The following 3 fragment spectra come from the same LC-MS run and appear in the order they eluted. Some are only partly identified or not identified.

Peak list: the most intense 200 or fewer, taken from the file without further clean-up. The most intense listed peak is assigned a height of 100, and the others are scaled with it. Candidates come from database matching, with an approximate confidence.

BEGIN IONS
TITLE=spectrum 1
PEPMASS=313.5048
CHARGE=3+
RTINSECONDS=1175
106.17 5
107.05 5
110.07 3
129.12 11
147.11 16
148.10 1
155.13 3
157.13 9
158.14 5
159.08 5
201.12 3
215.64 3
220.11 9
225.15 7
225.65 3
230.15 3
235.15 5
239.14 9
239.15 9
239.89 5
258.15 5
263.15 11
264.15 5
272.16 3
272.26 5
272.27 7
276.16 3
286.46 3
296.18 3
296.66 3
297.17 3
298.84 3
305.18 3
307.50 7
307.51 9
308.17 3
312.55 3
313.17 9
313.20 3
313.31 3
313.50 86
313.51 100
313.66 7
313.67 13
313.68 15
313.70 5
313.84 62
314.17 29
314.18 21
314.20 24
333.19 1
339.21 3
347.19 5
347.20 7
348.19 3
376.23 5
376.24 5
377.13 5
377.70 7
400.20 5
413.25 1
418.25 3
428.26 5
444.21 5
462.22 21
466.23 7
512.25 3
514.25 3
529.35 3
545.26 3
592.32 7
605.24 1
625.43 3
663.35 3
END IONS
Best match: (+26.02)-VHITDAEK (0.85)
Precursor error: +6.0 ppm
Measured neutral mass: 937.493 Da
Labelled peaks: 110.07 -> immonium H, 147.11 -> y1, 230.15 -> b4-H2O 2+, 235.15 -> a2, 239.14 -> b4 2+, 258.15 -> y2-H2O, 263.15 -> b2, 276.16 -> y2, 296.66 -> b5 2+, 307.50 -> precursor-H2O 3+, 313.51 -> precursor 3+, 347.19 -> y3, 376.24 -> b3, 444.21 -> y4-H2O, 462.22 -> y4, 545.26 -> y5-H2O, 592.32 -> b5, 663.35 -> b6

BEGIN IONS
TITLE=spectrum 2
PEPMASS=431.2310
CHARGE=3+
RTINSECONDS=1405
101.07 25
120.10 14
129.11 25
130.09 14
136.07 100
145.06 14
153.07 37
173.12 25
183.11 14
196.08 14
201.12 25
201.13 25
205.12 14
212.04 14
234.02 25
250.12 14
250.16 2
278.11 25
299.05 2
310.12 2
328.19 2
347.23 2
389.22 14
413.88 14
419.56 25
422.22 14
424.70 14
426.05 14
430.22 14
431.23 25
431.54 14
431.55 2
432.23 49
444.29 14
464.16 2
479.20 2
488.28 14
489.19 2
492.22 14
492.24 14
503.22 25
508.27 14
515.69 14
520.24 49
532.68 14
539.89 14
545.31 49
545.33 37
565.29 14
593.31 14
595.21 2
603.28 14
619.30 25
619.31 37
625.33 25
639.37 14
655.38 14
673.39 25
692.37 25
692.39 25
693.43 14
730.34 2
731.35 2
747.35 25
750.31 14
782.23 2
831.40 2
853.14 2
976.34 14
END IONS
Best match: (+26.02)-KSDYVQTPISK (0.35)
Measured neutral mass: 1290.671 Da
Labelled peaks: 101.07 -> immonium Q, 130.09 -> y1-NH3, 136.07 -> immonium Y, 328.19 -> y6-H2O 2+, 347.23 -> y3, 424.70 -> b7 2+, 444.29 -> y4, 492.24 -> a4, 503.22 -> b4-NH3, 520.24 -> b4, 545.33 -> y5, 619.31 -> b5, 655.38 -> y6-H2O, 673.39 -> y6, 730.34 -> b6-NH3, 747.35 -> b6, 831.40 -> b7-NH3

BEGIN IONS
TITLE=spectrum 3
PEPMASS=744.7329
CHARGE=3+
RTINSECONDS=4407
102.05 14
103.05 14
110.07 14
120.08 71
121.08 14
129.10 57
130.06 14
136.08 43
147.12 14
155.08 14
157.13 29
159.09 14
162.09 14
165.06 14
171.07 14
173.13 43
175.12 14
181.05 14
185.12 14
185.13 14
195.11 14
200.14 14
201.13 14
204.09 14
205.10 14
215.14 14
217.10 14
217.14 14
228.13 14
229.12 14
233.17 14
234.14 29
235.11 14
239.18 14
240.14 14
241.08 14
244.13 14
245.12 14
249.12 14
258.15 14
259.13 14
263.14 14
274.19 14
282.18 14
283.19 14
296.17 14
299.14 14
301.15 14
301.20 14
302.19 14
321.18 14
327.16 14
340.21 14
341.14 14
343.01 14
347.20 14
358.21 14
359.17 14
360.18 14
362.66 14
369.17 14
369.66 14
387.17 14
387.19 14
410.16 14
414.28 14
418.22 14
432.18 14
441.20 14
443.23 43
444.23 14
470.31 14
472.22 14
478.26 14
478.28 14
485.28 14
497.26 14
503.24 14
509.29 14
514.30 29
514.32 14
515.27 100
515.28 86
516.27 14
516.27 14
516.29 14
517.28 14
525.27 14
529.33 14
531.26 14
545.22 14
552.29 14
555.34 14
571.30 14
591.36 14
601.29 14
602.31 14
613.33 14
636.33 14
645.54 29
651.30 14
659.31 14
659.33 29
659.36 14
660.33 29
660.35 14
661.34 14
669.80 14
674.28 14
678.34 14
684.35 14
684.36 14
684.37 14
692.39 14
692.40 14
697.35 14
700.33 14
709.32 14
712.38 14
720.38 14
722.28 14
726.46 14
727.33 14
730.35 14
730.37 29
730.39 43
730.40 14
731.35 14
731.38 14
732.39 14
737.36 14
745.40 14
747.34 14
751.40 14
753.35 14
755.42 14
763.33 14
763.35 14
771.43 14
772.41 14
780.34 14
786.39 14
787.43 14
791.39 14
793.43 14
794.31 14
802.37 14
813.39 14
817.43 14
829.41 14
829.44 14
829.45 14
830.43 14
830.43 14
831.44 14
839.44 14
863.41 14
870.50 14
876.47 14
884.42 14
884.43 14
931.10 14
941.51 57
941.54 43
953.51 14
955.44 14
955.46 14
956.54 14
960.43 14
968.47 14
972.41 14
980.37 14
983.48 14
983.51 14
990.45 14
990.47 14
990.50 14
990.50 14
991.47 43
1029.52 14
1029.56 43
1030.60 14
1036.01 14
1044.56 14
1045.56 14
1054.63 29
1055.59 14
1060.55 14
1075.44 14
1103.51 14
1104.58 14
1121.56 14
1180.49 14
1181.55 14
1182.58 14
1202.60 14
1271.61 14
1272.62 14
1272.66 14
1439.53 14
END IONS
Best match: FGVC(+57.02)ADLLGGLVSLVAGSPPSSK via the M+1 peak (0.85)
Measured neutral mass: 2231.177 Da (M+1 peak)
Labelled peaks: 120.08 -> immonium F, 121.08 -> immonium F iso1, 129.10 -> y1-H2O, 147.12 -> y1, 205.10 -> b2, 234.14 -> y2, 258.15 -> y5 2+, 321.18 -> y3, 418.22 -> y4, 497.26 -> y5-H2O, 515.28 -> y5, 516.29 -> y5 iso1, 602.31 -> y6, 659.33 -> y7, 660.33 -> y7 iso1, 661.34 -> y7 iso2, 712.38 -> y8-H2O, 730.37 -> y8, 763.35 -> b7, 829.44 -> y9, 830.43 -> y9 iso1, 830.43 -> y9 iso1, 831.44 -> y9 iso2, 990.47 -> b10, 991.47 -> b10 iso1, 1029.56 -> y11, 1202.60 -> b12, 1271.61 -> b13-H2O, 1272.62 -> b13-H2O iso1

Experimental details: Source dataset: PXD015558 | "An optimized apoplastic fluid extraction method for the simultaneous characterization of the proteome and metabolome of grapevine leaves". The sample material stems from Vitis vinifera. Experimental condition: material: leaf apoplastic fluid; extract: apoplastic proteins, methanol/ammonium acetate precipitated, in-gel trypsin digest. Digested with trypsin. The measurements were made on TripleTOF 6600.